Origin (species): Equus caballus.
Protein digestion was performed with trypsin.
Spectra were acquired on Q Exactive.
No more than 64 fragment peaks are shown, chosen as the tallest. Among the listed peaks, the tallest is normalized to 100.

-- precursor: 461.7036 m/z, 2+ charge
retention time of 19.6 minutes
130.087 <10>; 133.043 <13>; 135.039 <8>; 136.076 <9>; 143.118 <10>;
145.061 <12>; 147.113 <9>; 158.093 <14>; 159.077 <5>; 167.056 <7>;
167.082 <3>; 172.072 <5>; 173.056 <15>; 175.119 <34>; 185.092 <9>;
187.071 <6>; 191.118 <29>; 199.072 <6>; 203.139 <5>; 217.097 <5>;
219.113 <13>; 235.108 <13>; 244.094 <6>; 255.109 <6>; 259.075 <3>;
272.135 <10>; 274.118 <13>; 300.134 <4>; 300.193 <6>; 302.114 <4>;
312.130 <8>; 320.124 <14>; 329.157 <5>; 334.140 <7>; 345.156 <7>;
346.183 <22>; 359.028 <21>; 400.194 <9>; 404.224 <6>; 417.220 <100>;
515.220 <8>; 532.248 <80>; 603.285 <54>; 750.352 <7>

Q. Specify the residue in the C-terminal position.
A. Arginine (R)

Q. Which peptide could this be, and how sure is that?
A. GDFADAGNR, almost certain, 99%

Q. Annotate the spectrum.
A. y1 at 175.119, y3 at 346.183, y4 at 417.220, y5 at 532.248, y6 at 603.285, y7 at 750.352, b2 at 173.056, b3 at 320.124, y1-NH3 at 158.093, y2-NH3 at 272.135, y3-NH3 at 329.157, y4-NH3 at 400.194, y5-NH3 at 515.220, b3-H2O at 302.114, a2 at 145.061, int AD-CO at 159.077, int GN at 172.072, int AD at 187.071, int FA-CO at 191.118, int FA at 219.113, int DAG at 244.094, int DFA at 334.140

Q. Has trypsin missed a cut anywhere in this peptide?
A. Zero.

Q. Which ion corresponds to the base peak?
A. That's y4 at m/z 417.220, in other words the last 4 residues (AGNR), charge 1+.

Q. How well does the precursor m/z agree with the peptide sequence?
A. Error -1.5 ppm vs. calculated m/z 461.7043.

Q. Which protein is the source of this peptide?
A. Fibrinogen alpha chain (FGA, A0A3Q2HTG2), residues 112 to 120.